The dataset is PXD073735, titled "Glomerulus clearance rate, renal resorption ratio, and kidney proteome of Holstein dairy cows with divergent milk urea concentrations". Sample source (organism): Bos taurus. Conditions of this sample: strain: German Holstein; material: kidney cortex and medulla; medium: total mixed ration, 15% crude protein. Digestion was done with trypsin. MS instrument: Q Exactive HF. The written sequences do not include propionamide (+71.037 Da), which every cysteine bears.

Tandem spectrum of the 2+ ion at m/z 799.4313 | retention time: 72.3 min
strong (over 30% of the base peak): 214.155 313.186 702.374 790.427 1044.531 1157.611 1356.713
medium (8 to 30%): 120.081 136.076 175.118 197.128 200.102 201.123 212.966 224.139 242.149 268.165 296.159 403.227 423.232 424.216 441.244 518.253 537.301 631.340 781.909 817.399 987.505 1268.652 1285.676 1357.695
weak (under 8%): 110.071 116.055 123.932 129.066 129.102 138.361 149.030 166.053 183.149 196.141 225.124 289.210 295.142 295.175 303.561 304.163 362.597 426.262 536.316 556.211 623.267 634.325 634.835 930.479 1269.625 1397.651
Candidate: QLAQLGGLDAIDVER - 99%
Calculated mass: 1596.8471 Da
Mass error: +0.6 ppm
Explained intensity: 76%
Bonds covered: 13 of 14
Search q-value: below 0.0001
Order not shown by the fragments: Q1-L2
Peak identities: 175.118 is y1 +R, 304.163 is y2 +E, 403.227 is y3 +V, 518.253 is y4 +D, 631.340 is y5 +I, 702.374 is y6 +A, 817.399 is y7 +D, 930.479 is y8 +L, 987.505 is y9 +G, 1044.531 is y10 +G, 1157.611 is y11 +L, 1285.676 is y12 +Q, 1356.713 is y13 +A, 242.149 is b2 +QL, 313.186 is b3 +A, 441.244 is b4 +Q, 1268.652 is y12-NH3, 634.325 is y12-H2O^2+, 634.835 is y12-NH3^2+, 224.139 is b2-H2O, 225.124 is b2-NH3, 295.175 is b3-H2O, 296.159 is b3-NH3, 423.232 is b4-H2O, 424.216 is b4-NH3, 536.316 is b5-H2O, 537.301 is b5-NH3, 214.155 is a2, 790.427 is precursor-H2O^2+, 200.102 is internal AQ